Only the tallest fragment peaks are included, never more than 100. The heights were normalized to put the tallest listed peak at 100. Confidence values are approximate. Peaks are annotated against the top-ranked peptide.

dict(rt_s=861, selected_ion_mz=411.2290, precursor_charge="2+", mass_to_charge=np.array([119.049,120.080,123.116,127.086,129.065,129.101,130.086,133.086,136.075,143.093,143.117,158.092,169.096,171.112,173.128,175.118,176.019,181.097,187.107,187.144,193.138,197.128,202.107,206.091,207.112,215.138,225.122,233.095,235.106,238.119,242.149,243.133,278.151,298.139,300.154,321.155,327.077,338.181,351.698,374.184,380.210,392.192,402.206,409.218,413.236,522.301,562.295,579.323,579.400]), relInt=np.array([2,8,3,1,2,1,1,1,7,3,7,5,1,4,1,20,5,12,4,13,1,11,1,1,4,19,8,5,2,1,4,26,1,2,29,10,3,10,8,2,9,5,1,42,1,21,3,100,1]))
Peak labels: immonium Y 136.075, internal IG-CO 143.117, y1-NH3 158.092, internal IG 171.112, y1 175.118, internal AY-CO 207.112, a2 215.138, b2-H2O 225.122, internal AY 235.106, internal GLA 242.149, b2 243.133, b3 300.154, y2-NH3 321.155, y2 338.181, y3-NH3 392.192, y3 409.218, b4 413.236, y4 522.301, y5-NH3 562.295, y5 579.323
First choice: [Formyl]-TIGLAYR [fair, 80%]; T[Formyl]IGLAYR [speculative, 5%]
Neutral mass: 820.443 Da

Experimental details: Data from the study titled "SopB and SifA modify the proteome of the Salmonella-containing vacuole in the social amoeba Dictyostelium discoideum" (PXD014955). Species listed for the study: Dictyostelium discoideum and Salmonella enterica subsp. enterica serovar Typhimurium str. 14028S. The sample: fraction: gel slice 1. The protease used was trypsin. Mass spectrometer Q Exactive, fragmentation HCD.